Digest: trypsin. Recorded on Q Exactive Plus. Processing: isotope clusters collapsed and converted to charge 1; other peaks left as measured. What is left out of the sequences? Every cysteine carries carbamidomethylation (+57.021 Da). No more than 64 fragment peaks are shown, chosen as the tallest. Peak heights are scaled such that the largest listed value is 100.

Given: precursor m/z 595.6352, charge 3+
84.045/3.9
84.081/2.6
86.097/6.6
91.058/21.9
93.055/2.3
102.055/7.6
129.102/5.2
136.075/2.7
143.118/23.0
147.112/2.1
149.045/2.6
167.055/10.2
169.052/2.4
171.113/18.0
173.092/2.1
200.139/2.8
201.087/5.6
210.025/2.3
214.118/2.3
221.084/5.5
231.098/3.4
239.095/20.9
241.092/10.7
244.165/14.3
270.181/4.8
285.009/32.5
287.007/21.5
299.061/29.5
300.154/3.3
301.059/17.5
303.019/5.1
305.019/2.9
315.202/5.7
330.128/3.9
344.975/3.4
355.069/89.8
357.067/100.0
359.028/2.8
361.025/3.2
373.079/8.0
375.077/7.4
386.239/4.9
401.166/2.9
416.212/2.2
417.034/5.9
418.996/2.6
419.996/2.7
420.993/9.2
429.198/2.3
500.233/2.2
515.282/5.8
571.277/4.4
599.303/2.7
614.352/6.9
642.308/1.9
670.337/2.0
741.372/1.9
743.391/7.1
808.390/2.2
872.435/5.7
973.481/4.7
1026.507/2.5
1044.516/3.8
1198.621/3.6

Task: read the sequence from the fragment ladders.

Precursor m/z 595.6352, charge 3+, neutral mass 1783.884 Da.

y ions in order from the C-terminus, measured from water plus a proton (19.018):
y1 147.112: +128.094 = K
y2 244.165: +97.053 = P
y3 315.202: +71.037 = A
y4 386.239: +71.037 = A
y5 515.282: +129.043 = E
y6 614.352: +99.070 = V
y7 743.391: +129.039 = E
y8 872.435: +129.044 = E
y9 973.481: +101.046 = T
y10 1044.516: +71.035 = A
Subtract the last y ion from the whole peptide (MH+): 740.38 = a gap, left open

We read the b series from the N-terminus, starting from a proton (1.007):
b2 171.113: +170.106 = a gap that fits A + V, or G + L/I (order open)
b3 270.181: +99.068 = V
b 599.303: +329.122 = a gap, left open
b 670.337: +71.034 = A
b 741.372: +71.035 = A

Sequence with mass gaps: {170.106}V{329.122}AAATEEVEAAPK.

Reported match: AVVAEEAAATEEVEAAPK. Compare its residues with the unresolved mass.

170.106: AV, 170.106 by calculation
329.122: AEE, 329.122 by calculation
The peptide's calculated mass is 1783.884 Da.

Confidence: 99%
Fragment annotation: 84.045 is imm. E-18, 84.081 is imm. K-17, 102.055 is imm. E, 129.102 is y1-18, 143.118 is a2, 147.112 is y1, 171.113 is b2, 244.165 is y2, 270.181 is b3, 315.202 is y3, 386.239 is y4, 515.282 is y5, 599.303 is b6, 614.352 is y6, 670.337 is b7, 741.372 is b8, 743.391 is y7, 872.435 is y8, 973.481 is y9, 1026.507 is y10-18, 1044.516 is y10